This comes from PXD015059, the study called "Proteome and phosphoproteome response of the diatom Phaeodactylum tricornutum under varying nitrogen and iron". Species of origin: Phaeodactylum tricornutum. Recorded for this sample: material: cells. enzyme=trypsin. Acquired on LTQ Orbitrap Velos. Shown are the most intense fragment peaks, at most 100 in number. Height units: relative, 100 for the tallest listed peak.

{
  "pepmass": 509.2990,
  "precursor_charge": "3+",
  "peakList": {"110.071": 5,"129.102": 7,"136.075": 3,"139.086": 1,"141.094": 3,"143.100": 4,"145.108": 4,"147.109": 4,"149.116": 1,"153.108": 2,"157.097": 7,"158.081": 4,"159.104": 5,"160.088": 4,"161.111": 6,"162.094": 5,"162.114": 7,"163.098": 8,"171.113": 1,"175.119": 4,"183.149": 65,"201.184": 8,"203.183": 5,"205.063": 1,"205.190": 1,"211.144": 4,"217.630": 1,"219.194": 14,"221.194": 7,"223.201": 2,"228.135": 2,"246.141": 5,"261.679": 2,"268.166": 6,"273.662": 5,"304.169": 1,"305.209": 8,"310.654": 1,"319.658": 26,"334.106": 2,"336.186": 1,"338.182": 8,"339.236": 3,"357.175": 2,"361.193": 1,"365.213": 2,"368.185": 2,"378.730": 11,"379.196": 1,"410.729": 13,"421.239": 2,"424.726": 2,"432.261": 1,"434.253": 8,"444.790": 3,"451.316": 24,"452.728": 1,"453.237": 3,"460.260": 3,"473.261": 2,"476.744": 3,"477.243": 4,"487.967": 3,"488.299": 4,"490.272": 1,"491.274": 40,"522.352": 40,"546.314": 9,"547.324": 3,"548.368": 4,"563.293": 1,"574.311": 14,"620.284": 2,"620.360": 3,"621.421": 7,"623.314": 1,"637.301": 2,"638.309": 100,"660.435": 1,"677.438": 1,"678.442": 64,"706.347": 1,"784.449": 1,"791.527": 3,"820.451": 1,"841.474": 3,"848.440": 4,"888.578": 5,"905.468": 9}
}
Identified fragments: int(GV-CO) (129.10), int(GV) (157.10), int(IG) (171.11), int(PI-CO) (183.15), int(GM(+15.99)) (205.06), int(PI) (211.14), int(GVA) (228.14), y2^2+ (261.68), int(PIG) (268.17), intact tag (305.21), b1 (434.25), y6^2+ (444.79), y1 (451.32), b2-H2O (473.26), prec-CH4SO^3+ (487.97), prec-CH4SO^3+ 13C (488.30), b2 (491.27), y2 (522.35), b3-CH4SO (574.31), y3 (621.42), b3 (638.31), y4-H2O (660.44), y4 (678.44), b5-CH4SO (784.45), y5 (791.53), a5 (820.45), b6-CH4SO (841.47), b5 (848.44), y6 (888.58), b6 (905.47)
Proposed peptide: (+304.21)-EGM(+15.99)PIGVAK(+304.21) (confidence 99%)
Modified residues: an iTRAQ 8-plex tag on the N-terminus, oxidation on M3 and an iTRAQ 8-plex tag on K9; Elemental formula: C53[13C]14H116N16[15N]2O19S; Theoretical neutral mass: 1524.8795 Da; Intensity explained: 65%; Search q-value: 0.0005; Protein: Thioredoxin domain-containing protein (PHATRDRAFT_14990, B7G7A0); Species: Phaeodactylum tricornutum; Neutral mass: 1524.875 Da